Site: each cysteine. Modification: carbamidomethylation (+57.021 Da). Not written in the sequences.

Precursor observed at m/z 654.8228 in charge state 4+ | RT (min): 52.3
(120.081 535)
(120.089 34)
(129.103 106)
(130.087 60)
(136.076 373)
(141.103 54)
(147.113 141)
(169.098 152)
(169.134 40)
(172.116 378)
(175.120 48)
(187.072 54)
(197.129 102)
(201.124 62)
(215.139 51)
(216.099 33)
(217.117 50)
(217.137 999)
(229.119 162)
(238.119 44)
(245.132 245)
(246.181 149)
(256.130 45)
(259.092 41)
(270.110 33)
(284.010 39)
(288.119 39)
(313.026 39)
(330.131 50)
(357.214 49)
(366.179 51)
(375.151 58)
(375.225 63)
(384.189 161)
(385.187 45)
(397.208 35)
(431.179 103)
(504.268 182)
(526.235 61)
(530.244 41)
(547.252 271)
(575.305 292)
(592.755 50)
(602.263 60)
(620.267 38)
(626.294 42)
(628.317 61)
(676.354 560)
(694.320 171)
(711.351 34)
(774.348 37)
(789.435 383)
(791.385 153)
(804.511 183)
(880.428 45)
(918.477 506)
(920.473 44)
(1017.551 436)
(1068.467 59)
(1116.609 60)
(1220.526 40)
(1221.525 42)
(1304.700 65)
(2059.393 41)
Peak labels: 120.081 [F immonium]; 129.103 [y1-H2O]; 130.087 [y1-NH3]; 136.076 [Y immonium]; 141.103 [int(PA-CO)]; 147.113 [y1]; 169.098 [int(PA)]; 187.072 [int(GE)]; 197.129 [int(LT-H2O)]; 201.124 [int(VE-CO)]; 215.139 [int(LT)]; 216.099 [int(SQ)]; 217.137 [a2]; 229.119 [int(VE)]; 238.119 [int(PAS-H2O)]; 245.132 [b2]; 246.181 [y2]; 256.130 [int(PAS)]; 259.092 [int(EE)]; 270.110 [int(TGE-H2O)]; 288.119 [int(TGE)]; 330.131 [int(AEE)]; 357.214 [y3-H2O]; 375.151 [int(STGE)]; 375.225 [y3]; 384.189 [int(PASQ)]; 431.179 [int(TAEE)]; 504.268 [y4]; 526.235 [int(SQYF)]; 547.252 [int(PASQY)]; 575.305 [y5]; 628.317 [b6]; 676.354 [y6]; 694.320 [int(PASQYF)]; 774.348 [b7-NH3]; 789.435 [y7]; 791.385 [b7]; 918.477 [y8]; 1017.551 [y9]; 1116.609 [y10]; 1304.700 [y12]
Hits: {"MIPASQYFSTGETSVVELTAEEVK": "very strong, 99%"}
Modifications: none
Calculated monoisotopic mass: 2615.2677 Da
Source protein: Mitochondrial 10-formyltetrahydrofolate dehydrogenase (ALDH1L2, Q3SY69)
Residues: 320-343
Neutral mass: 2615.262 Da
Order taken from the database: M1-I2, P3-Q6, F8-E12, T13-S14

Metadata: Material from Homo sapiens was analysed. The proteins were cleaved with trypsin. MS/MS fragmentation: HCD.